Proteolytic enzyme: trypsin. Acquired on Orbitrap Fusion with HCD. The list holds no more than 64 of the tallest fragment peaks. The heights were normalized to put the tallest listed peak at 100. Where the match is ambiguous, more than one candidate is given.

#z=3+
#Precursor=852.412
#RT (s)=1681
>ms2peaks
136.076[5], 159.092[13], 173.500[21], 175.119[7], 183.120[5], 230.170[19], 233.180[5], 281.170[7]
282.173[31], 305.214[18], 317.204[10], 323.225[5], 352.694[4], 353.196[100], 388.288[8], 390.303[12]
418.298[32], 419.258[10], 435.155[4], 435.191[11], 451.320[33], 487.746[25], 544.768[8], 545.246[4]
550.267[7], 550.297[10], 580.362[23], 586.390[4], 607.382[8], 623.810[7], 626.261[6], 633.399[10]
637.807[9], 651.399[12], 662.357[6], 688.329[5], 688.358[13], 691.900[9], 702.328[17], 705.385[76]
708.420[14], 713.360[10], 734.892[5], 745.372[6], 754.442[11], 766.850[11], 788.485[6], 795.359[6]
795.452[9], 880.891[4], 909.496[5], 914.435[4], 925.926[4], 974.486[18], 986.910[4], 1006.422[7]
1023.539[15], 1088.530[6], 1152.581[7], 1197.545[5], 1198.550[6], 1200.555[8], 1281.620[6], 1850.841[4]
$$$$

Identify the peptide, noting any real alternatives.
(+304.21)-REDPGDNWEEGGGGSGAEK(+304.21)
Confidence: 99%

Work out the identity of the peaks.
451.32: y1
580.36: y2
651.40: y3
708.42: y4
795.45: y5
909.50: y7
1023.54: y9
1152.58: y10
1281.62: y11
1850.84: y16
925.93: y16++
705.39: b3
353.20: b3++
974.49: b6
487.75: b6++
1088.53: b7
544.77: b7++
637.81: b8++
702.33: b9++
766.85: b10++
795.36: b11++
880.89: b14++
282.17: y2-NH3++
688.36: b3-NH3
159.09: Imm-W
305.21: intact tag

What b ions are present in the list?
b3, b6, b7, b8, b9, b10, b11 and b14.

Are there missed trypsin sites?
The peptide has 1, after R1.

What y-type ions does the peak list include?
y1, y2, y3, y4, y5, y7, y9, y10, y11 and y16.